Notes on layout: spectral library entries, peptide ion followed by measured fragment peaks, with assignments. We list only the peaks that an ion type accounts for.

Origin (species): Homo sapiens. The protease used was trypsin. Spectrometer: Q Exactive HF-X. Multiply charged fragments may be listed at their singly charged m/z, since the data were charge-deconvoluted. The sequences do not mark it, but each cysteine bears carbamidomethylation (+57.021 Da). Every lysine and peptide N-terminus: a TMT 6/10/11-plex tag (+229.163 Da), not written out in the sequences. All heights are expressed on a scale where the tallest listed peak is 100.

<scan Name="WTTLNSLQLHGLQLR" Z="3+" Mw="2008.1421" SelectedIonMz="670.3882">
<moz>110.071 230.171 723.427 586.368 618.346 175.119 731.430 845.475 932.506 836.512 101.071 517.298</moz>
<int>100 47 19 16 11 8 8 8 7 7 6 4</int>
<assignment>"imm. H" "cleaved tag" "y6+" "y5+" "b3+" "y1+" "b4+" "b5+" "b6+" "y7+" "imm. Q" "b2+"</assignment>
</scan>
Est. probability: 99%

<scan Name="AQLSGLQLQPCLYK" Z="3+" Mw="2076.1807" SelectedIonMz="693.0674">
<moz>686.406 909.509 230.171 927.549 539.341 376.277 799.490 652.426 429.267 258.092 668.395 629.384 542.352 101.071 812.456 771.495 611.373 230.097 242.151 301.208 1040.634 371.176 899.555 143.118 136.076 1020.542 514.356 171.113 133.043 1168.693</moz>
<int>100 74 52 51 49 48 41 29 28 28 23 23 22 22 18 17 14 13 12 10 10 9 8 7 7 6 6 5 5 5</int>
<assignment>"b5+" "y5+" "cleaved tag" "b7+" "y2+" "y1+" "b6+" "y3+" "b2+" "int. PC" "b5-H2O+" "b4+" "b3+" "imm. Q" "y4+" "a6+" "b4-H2O+" "int. PC-CO" "int. QL" "b1+" "b8+" "int. PCL" "a7+" "int. GL-CO" "imm. Y" "y6-NH3+" "a3+" "int. GL" "imm. C(cam)" "b9+"</assignment>
</scan>
Est. probability: 99%

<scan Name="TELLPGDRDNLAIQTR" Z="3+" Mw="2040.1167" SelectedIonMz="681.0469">
<moz>230.171 175.119 573.346 460.261 1086.603 686.432 158.093 1453.786 112.087 386.216 815.476 1340.702 588.347 102.055 1355.705</moz>
<int>100 55 26 20 18 18 16 15 11 9 9 9 7 7 7</int>
<assignment>"cleaved tag" "y1+" "b3+" "b2+" "y9+" "b4+" "y1-NH3+" "b11+" "imm. R-NH3" "y3-H2O+" "y7+" "b10+" "y5+" "imm. E" "y12+"</assignment>
</scan>
Est. probability: 99%

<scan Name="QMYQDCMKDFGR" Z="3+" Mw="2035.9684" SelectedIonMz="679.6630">
<moz>379.210 230.171 358.230 1142.567 175.119 489.270 895.420 136.076 652.334 330.234 158.093 120.081 764.365 112.087 215.114 232.141 780.392 362.183 101.071 624.339 133.043</moz>
<int>100 95 43 38 35 31 26 23 17 16 13 13 12 7 7 7 7 6 6 6 6</int>
<assignment>"y3+" "cleaved tag" "b1+" "y7+" "y1+" "b2+" "b5+" "imm. Y" "b3+" "a1+" "y1-NH3+" "imm. F" "int. DCMK" "imm. R-NH3" "y2-NH3+" "y2+" "b4+" "y3-NH3+" "imm. Q" "a3+" "imm. C(cam)"</assignment>
</scan>
Est. probability: 99%

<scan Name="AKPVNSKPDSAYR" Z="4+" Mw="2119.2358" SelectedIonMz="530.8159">
<moz>230.171 175.119 496.252 136.076 630.472 658.466 708.333 1712.032 1412.920 301.208 1384.926 1783.064 158.093 273.213</moz>
<int>100 41 34 24 20 19 15 12 11 11 11 9 9 8</int>
<assignment>"cleaved tag" "y1+" "y4+" "imm. Y" "a2+" "b2+" "y6+" "b10+" "b7+" "b1+" "a7+" "b11+" "y1-NH3+" "a1+"</assignment>
</scan>
Est. probability: 99%